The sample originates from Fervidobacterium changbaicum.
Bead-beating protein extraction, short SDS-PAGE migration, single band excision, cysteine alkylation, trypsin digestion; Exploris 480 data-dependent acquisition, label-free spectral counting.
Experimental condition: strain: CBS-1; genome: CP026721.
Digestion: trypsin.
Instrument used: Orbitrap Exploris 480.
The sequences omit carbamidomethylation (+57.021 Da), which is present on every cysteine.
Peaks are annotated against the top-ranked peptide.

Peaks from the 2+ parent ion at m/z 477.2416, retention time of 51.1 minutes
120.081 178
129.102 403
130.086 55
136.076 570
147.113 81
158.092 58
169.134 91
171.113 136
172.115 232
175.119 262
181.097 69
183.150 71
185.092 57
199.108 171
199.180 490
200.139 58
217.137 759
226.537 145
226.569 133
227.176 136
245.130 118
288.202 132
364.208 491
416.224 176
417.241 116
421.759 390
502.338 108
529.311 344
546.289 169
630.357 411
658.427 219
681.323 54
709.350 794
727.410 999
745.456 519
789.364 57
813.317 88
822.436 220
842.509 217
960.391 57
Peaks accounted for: y1 +R = 175.119 | y2 +L = 288.202 | y3 +E = 417.241 | y4 +E = 546.289 | y5 +Y = 709.350 | y6 +L = 822.436 | b2 +ML = 245.130 | y1-NH3 = 158.092 | a2 = 217.137 | Y immonium = 136.076
Best hit: MLYEELR
Estimated probability: 0.99
Formula: C42H68N10O13S
Calculated monoisotopic mass: 952.4688 Da
Explained intensity: 33%
Cleavages seen: 6 of 6
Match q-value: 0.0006
Taxon: Fervidobacterium changbaicum
Measured neutral mass: 952.469 Da
Order not fixed by the main ion series: none